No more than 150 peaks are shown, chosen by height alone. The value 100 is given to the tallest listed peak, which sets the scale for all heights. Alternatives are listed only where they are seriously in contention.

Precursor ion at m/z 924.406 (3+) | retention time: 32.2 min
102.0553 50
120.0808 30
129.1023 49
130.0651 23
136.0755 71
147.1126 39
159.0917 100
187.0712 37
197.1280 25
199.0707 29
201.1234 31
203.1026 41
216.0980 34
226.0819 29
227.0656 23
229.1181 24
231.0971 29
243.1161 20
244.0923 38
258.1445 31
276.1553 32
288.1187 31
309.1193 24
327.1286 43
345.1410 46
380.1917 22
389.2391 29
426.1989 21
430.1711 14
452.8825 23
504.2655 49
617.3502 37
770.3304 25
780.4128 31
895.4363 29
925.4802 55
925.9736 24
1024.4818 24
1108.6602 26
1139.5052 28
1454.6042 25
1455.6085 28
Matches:
1. ENTVTNEWITEGEEDEDYLDLEK (confidence 99%)
Chemical formula: C118H175N27O50
Theoretical neutral mass: 2770.1981 Da
Explained intensity: 79%
Cleavages seen: 12 of 22
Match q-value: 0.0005
Protein match: Serpin family D member 1 (SERPIND1, F7BM31)
Protein positions: 61-83
Neutral mass: 2770.196 Da
Residues the ladder does not order: E1-N2, V4-E11, G12-E14
Peak annotations:
m/z 102.0553: a1+
m/z 129.1023: y1-H2O+
m/z 136.0755: imm Y
m/z 147.1126: y1+
m/z 159.0917: imm W
m/z 187.0712: int(EG)
m/z 201.1234: int(TV)
m/z 203.1026: int(TE-CO)
m/z 216.0980: a2+
m/z 226.0819: b2-H2O+
m/z 227.0656: b2-NH3+
m/z 229.1181: int(LD)
m/z 231.0971: int(TE)
m/z 244.0923: b2+
m/z 258.1445: y2-H2O+
m/z 276.1553: y2+
m/z 288.1187: int(TEG)
m/z 327.1286: b3-H2O+
m/z 345.1410: b3+
m/z 389.2391: y3+
m/z 426.1989: b4-H2O+
m/z 430.1711: int(NEW)
m/z 504.2655: y4+
m/z 617.3502: y5+
m/z 770.3304: b7-H2O+
m/z 780.4128: y6+
m/z 895.4363: y7+
m/z 1024.4818: y8+
m/z 1139.5052: y9+
m/z 1454.6042: y12+
m/z 1455.6085: y12+ 13C

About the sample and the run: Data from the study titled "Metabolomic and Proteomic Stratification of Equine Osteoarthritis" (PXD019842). Sample origin: Equus caballus. The sample: material: synovial fluid; extract: ProteoMiner depleted. Proteolysis was carried out with trypsin. Tandem mass spectra were obtained on Q Exactive.